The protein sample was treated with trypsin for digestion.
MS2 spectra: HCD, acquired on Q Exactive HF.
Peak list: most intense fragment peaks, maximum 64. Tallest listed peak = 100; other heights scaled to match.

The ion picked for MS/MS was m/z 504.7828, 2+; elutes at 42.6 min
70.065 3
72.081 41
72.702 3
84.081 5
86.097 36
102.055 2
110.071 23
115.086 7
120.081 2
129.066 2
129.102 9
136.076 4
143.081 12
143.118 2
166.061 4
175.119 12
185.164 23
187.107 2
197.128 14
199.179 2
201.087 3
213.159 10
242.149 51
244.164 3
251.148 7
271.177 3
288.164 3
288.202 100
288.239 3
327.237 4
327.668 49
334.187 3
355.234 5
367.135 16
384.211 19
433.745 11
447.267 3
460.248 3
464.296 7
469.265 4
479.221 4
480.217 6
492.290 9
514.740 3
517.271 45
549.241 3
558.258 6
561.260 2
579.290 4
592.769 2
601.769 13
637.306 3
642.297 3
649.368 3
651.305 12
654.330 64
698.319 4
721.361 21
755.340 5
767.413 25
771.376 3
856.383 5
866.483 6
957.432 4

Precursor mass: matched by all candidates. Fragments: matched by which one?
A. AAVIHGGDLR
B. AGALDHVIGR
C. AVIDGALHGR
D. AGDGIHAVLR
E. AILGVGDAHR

Chosen: A (AAVIHGGDLR). b and y ions matched: 16 for A, 3 for B, 2 for C, 5 for D and 5 for E.

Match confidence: near certain
Identified fragments:
72.081	V immonium
86.097	L/I immonium
110.071	H immonium
115.086	a2
143.081	b2
175.119	y1
185.164	int(VI-CO)
213.159	int(VI)
242.149	b3
251.148	int(IH)
271.177	y2-NH3
288.202	y2
327.237	a4
327.668	y6^2+
355.234	b4
367.135	int(HGGD)
384.211	y7^2+
433.745	y8^2+
460.248	y4
464.296	a5
469.265	y9^2+
492.290	b5
517.271	y5
637.306	y6-NH3
654.330	y6
721.361	b8
767.413	y7
866.483	y8